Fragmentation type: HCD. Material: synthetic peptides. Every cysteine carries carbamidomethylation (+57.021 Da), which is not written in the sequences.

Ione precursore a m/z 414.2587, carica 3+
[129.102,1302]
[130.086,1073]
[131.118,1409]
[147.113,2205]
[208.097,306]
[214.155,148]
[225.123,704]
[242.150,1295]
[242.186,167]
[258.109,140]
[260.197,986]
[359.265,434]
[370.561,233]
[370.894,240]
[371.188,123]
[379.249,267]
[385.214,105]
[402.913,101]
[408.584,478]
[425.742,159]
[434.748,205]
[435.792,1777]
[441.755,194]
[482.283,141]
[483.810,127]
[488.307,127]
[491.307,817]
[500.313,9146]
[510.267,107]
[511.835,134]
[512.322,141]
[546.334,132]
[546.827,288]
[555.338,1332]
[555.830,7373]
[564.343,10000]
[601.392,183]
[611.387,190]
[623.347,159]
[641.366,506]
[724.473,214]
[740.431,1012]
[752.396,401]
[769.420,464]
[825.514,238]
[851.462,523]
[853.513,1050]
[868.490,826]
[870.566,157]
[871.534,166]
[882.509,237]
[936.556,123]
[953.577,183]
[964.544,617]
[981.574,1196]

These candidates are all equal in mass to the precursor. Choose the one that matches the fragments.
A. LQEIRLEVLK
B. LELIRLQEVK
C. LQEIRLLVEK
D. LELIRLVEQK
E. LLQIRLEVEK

The peptide is LQEIRLEVLK (A).

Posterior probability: 0.99
Marked peaks:
- 564.343: y9^2
- 500.313: y8^2
- 555.830: y9-NH3^2
- 147.113: y1
- 435.792: y7^2
- 555.338: y9-H2O^2
- 129.102: y1-H2O
- 242.150: b2
- 981.574: b8
- 130.086: y1-NH3
- 260.197: y2
- 491.307: y8-H2O^2
- 225.123: b2-NH3
- 964.544: b8-NH3
- 408.584: precursor-NH3^3
- 359.265: y3
- 379.249: y6^2
- 882.509: b7
- 441.755: b7^2
- 953.577: a8
- 601.392: y5
- 242.186: y2-H2O
- 623.347: b5-NH3
- 214.155: a2
- 482.283: b8-H2O^2
- 512.322: int(EIRL)
- 258.109: int(QE)
- 488.307: y4